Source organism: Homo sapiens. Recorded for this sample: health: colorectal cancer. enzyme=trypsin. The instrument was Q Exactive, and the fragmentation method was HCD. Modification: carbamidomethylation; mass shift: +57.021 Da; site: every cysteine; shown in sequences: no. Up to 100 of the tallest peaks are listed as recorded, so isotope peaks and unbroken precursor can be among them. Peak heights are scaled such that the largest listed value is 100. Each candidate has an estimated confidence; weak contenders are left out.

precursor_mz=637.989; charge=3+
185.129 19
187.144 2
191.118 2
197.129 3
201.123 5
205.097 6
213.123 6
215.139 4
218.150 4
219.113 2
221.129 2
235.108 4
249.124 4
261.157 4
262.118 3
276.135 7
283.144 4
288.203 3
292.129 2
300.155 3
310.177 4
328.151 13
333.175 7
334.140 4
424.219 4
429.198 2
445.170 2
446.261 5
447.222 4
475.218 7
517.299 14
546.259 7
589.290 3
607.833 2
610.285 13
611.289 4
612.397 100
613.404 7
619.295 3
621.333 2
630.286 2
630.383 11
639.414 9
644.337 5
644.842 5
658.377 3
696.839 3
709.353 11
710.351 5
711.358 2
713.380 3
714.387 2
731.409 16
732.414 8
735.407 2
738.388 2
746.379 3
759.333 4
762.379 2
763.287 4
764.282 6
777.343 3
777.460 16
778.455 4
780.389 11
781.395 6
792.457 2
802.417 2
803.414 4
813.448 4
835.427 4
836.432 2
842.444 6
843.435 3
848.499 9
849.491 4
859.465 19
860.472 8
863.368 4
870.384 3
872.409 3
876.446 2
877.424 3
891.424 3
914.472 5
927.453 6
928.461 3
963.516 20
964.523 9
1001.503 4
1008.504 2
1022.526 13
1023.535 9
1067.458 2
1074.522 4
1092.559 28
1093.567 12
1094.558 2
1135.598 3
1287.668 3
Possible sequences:
1. FQDGDLTLYQS[Formyl]NTILR, 0.25
2. FQDGDLTLYQSNT[Formyl]ILR, 0.15
3. none of these, 0.60
Same sequence; the site is what is uncertain.
Matched peaks (best match): y7 (859.47), y6 (731.41), y8 (1022.53), y8 isotope (1023.54), y6 isotope (732.41), y7 isotope (860.47), b2 (276.14), y7-NH3 (842.44), b7-H2O (759.33), y2 (288.20), b8-H2O (872.41), b7 (777.34)